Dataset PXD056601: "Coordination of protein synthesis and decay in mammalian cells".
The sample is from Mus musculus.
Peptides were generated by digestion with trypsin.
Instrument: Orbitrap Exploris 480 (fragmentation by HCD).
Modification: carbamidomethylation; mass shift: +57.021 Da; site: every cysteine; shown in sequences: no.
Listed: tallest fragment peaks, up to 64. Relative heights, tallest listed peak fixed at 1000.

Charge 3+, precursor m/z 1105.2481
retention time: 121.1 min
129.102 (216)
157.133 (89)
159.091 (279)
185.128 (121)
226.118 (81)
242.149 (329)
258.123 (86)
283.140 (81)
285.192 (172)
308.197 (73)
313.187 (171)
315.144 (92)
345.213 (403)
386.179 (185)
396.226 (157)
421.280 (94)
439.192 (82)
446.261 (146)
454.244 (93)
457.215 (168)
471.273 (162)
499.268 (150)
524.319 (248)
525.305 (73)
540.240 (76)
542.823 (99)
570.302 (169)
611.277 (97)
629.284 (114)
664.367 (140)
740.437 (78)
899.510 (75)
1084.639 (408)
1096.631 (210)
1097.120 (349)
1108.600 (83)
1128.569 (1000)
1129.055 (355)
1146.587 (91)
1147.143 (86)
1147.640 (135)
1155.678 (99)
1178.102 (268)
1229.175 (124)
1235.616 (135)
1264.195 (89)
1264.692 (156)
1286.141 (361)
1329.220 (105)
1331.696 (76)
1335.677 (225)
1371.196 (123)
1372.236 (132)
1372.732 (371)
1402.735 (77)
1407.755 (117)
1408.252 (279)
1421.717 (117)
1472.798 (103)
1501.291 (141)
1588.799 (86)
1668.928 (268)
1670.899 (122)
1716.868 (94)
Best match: LAGAWASEAYTPQ(+0.98)GLKPVSTEAPPIIFATPTK, 90%
Elemental formula: C154H237N35O46
Error: -1.7 ppm
Cleavages seen: 17 of 31
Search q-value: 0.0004
Observed mass: 3312.722 Da
Stretches of unproven order: L1-A2, P12-K16, P17-V18, S19-E21, P23-I26, F27-A28, P30-K32
Annotation:
129.102 (216) (y1-H2O)
157.133 (89) (a2)
159.091 (279) (immonium W)
185.128 (121) (b2)
226.118 (81) (unknown)
242.149 (329) (b3)
258.123 (86) (int AW)
283.140 (81) (unknown)
285.192 (172) (a4)
308.197 (73) (int PPI)
313.187 (171) (b4)
315.144 (92) (int GAW)
345.213 (403) (y3)
386.179 (185) (int AGAW)
396.226 (157) (unknown)
421.280 (94) (int PPII)
439.192 (82) (unknown)
446.261 (146) (y4)
454.244 (93) (unknown)
457.215 (168) (unknown)
471.273 (162) (a5)
499.268 (150) (b5)
524.319 (248) (unknown)
525.305 (73) (int PQ(+0.98)GLK)
540.240 (76) (unknown)
542.823 (99) (y10²⁺)
570.302 (169) (b6)
611.277 (97) (unknown)
629.284 (114) (unknown)
664.367 (140) (y6)
740.437 (78) (unknown)
899.510 (75) (unknown)
1084.639 (408) (y10)
1096.631 (210) (unknown)
1097.120 (349) (y21²⁺)
1108.600 (83) (unknown)
1128.569 (1000) (unknown)
1129.055 (355) (unknown)
1146.587 (91) (unknown)
1147.143 (86) (unknown)
1147.640 (135) (y22²⁺)
1155.678 (99) (y11)
1178.102 (268) (unknown)
1229.175 (124) (y23²⁺)
1235.616 (135) (unknown)
1264.195 (89) (unknown)
1264.692 (156) (y24²⁺)
1286.141 (361) (unknown)
1329.220 (105) (y25²⁺)
1331.696 (76) (unknown)
1335.677 (225) (unknown)
1371.196 (123) (unknown)
1372.236 (132) (unknown)
1372.732 (371) (y26²⁺)
1402.735 (77) (unknown)
1407.755 (117) (unknown)
1408.252 (279) (y27²⁺)
1421.717 (117) (unknown)
1472.798 (103) (y14)
1501.291 (141) (y28²⁺)
1588.799 (86) (unknown)
1668.928 (268) (y16)
1670.899 (122) (unknown)
1716.868 (94) (unknown)